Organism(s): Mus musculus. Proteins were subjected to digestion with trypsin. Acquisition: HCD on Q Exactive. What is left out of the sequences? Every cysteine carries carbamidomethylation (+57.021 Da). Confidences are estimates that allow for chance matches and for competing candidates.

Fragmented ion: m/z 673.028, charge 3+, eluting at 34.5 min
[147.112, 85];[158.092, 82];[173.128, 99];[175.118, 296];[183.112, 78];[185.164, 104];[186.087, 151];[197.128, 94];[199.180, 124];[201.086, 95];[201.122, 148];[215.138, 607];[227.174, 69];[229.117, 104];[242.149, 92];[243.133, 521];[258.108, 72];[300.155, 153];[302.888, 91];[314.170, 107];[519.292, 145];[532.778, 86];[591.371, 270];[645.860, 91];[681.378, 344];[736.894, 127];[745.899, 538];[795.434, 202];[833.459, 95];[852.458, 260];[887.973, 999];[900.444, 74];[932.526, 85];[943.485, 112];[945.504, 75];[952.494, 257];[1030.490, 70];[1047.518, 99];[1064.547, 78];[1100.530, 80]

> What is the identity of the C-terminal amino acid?
Arginine (R)

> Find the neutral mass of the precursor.
Neutral mass = 3 × (m/z − 1.00728) = 2016.062 Da.

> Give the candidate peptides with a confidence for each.
LEANVEALIQETDFLRR
Confidence: secure, 99%
Other contenders: none

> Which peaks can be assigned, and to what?
mz,ion
887.973,y15++
215.138,a2+
745.899,y12++
243.133,b2+
681.378,y11++
175.118,y1+
591.371,y4+
852.458,y14++
952.494,y16++
795.434,y13++
300.155,internal-VEA
186.087,internal-AN
201.122,internal-VE-CO
736.894,y12-H2O++
199.180,internal-LI-CO
943.485,y16-H2O++
314.170,b3+
229.117,internal-VE
1047.518,y8-NH3+
201.086,internal-EA
242.149,internal-IQ
645.860,y10++
532.778,y8++
158.092,y1-NH3+
1064.547,y8+
258.108,internal-QE
227.174,internal-LI

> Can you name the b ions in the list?
b2 and b3.